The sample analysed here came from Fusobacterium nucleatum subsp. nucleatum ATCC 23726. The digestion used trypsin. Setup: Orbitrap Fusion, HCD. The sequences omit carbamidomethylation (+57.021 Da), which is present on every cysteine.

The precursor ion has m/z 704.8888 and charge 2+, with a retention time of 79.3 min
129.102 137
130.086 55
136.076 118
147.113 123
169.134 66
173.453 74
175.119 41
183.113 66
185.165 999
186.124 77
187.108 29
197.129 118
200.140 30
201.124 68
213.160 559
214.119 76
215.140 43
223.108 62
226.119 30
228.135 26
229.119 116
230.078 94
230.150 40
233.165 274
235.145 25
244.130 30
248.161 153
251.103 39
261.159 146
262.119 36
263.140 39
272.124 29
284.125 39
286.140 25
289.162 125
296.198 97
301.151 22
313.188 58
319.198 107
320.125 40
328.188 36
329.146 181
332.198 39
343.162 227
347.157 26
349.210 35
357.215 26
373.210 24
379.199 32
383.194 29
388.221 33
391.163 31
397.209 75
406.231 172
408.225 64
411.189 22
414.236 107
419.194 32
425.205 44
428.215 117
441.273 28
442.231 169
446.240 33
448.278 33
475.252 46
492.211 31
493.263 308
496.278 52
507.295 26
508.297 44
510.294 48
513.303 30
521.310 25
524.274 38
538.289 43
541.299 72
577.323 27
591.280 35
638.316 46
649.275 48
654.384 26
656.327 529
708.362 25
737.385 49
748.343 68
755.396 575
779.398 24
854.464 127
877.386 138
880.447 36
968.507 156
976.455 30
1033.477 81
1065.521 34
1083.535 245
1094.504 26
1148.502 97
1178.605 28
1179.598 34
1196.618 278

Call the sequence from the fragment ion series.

A neutral mass of 1407.763 Da follows from the precursor at m/z 704.8888 with charge 2+.

y ions read from the C-terminal end; the starting point is water plus a proton (19.018):
y1 147.113: +128.095 = K
y2 248.161: +101.048 = T
y3 319.198: +71.037 = A
y4 406.231: +87.033 = S
y5 493.263: +87.032 = S
y6 656.327: +163.064 = Y
y7 755.396: +99.069 = V
y8 854.464: +99.068 = V
y9 968.507: +114.043 = N
y10 1083.535: +115.028 = D
y11 1196.618: +113.083 = L/I
Final y -> MH+: 212.15 = a gap consistent with L/I + V

b-ion ladder, read starting at the N-terminus, from a single proton (1.007):
b2 213.160: +212.153 = a gap consistent with L/I + V
b4 441.273: +228.113 = a gap consistent with D + L/I, or E + V, or M + P
b6 654.384: +213.111 = a gap consistent with G + R, or N + V

Sequence with mass gaps: [212.153]LDNVVYSSATK. Read L as L or I.

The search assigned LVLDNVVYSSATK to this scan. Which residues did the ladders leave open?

212.153: LV, 212.152 by calculation
The peptide's calculated mass is 1407.761 Da.

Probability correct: 99%
Peak labels: y1-H2O = 129.102, y1-NH3 = 130.086, imm(Y) = 136.076, y1 = 147.113, a2 = 185.165, NV-CO internal = 186.124, LD-CO internal = 201.124, b2 = 213.160, NV internal = 214.119, YS-CO internal = 223.108, LD internal = 229.119, DN internal = 230.078, y2-H2O = 230.150, VY-CO internal = 235.145, y2 = 248.161, YS internal = 251.103, VY internal = 263.140, NVV internal = 313.188, y3 = 319.198, VLD internal = 328.188, DNV internal = 329.146, LDN internal = 343.162, SSAT internal = 347.157, y4-H2O = 388.221, y4 = 406.231, DNVV internal = 428.215, b4 = 441.273, VLDN internal = 442.231, y5-H2O = 475.252, y5 = 493.263, b5-NH3 = 538.289, y6-H2O = 638.316, b6 = 654.384, y6 = 656.327, y7-H2O = 737.385, y7 = 755.396, y8 = 854.464, y9 = 968.507, y10-H2O = 1065.521, y10 = 1083.535, y11-H2O = 1178.605, y11-NH3 = 1179.598, y11 = 1196.618